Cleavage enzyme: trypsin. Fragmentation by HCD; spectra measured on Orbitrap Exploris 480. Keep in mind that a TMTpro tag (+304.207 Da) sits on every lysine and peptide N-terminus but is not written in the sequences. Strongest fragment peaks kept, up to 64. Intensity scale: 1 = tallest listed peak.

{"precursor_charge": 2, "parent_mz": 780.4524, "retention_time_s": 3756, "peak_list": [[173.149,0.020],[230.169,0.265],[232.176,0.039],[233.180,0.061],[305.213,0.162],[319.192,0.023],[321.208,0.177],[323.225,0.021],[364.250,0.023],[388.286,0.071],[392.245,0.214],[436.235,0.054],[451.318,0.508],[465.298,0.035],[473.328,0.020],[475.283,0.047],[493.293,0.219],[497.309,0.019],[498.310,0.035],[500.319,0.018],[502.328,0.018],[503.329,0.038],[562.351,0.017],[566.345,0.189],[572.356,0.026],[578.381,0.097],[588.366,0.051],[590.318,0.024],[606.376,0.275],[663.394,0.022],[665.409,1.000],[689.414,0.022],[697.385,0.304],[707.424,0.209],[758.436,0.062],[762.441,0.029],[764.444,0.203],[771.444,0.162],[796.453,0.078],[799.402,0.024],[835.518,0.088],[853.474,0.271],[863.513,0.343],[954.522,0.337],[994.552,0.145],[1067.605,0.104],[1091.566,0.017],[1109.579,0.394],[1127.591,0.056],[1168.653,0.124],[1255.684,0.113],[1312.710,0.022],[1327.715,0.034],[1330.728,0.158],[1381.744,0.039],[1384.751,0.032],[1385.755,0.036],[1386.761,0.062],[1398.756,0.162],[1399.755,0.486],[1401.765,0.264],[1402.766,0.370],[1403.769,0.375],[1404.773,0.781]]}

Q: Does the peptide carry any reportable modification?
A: No modifications to list.

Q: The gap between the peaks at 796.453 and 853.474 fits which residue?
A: Spacing 57.021 -> glycine (G), residue mass 57.021.

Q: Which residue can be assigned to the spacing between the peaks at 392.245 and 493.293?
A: The peaks are 101.048 apart, matching threonine (T) with residue mass 101.048.

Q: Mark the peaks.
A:
* 305.213 = whole tag
* 364.250 = a1
* 392.245 = b1
* 451.318 = y1
* 465.298 = a2
* 475.283 = b2-H2O
* 493.293 = b2
* 566.345 = y2
* 578.381 = a3
* 588.366 = b3-H2O
* 606.376 = b3
* 689.414 = b4-H2O
* 697.385 = y3
* 707.424 = b4
* 764.444 = b5
* 771.444 = p-H2O++
* 796.453 = y4
* 835.518 = a6
* 853.474 = y5
* 863.513 = b6
* 954.522 = y6
* 994.552 = b7
* 1067.605 = y7
* 1091.566 = b8-H2O
* 1109.579 = b8
* 1168.653 = y8

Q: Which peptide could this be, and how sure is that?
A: STITGVMDK
Conf.: 0.99
Other candidates: -

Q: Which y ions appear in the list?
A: y1, y2, y3, y4, y5, y6, y7 and y8.